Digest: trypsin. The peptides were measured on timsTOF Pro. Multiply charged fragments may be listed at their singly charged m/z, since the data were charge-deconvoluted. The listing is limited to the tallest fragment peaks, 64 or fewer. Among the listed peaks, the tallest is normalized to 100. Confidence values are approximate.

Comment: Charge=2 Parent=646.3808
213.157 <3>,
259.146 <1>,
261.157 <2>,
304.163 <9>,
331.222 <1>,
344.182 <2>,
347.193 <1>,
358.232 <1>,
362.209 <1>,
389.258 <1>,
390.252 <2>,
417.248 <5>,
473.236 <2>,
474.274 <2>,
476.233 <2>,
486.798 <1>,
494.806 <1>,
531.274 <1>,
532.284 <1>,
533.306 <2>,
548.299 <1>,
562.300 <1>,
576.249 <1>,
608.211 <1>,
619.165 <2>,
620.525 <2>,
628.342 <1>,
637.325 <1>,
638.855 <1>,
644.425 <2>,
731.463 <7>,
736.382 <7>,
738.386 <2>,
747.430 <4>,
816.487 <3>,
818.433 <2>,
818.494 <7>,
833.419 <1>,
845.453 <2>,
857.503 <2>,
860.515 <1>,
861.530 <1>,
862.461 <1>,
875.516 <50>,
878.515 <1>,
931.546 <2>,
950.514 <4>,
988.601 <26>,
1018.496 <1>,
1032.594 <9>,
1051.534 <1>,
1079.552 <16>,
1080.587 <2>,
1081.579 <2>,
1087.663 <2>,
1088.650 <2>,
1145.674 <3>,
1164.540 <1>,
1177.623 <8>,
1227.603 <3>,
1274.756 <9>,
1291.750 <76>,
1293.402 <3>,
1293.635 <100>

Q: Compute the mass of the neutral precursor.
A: Neutral mass = 2 × (m/z − 1.00728) = 1290.747 Da.

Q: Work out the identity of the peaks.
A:
644.43 → y5
731.46 → y6 +S
818.49 → y7 +S
875.52 → y8 +G
988.60 → y9 +L
494.81 → y9^2
1087.66 → y10 +V
304.16 → b3 +FGV
417.25 → b4 +L
474.27 → b5 +G
862.46 → b8 +SSK(hib)
1145.67 → b11 +VLA
857.50 → y8-H2O
845.45 → b8-NH3
1291.75 → precursor

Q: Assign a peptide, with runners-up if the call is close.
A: FGVLGSSK(hib)VLAK
How sure: probable

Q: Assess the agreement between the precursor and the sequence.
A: The mass error is -5.9 ppm, as the calculated m/z is 646.3846.

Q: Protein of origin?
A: 1-acyl-sn-glycerol-3-phosphate acyltransferase gamma (Agpat3, Q9D517), residues 112 to 123.

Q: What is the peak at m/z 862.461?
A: m/z 862.461: b8, the first 8 residues (FGVLGSSK), charge 1+.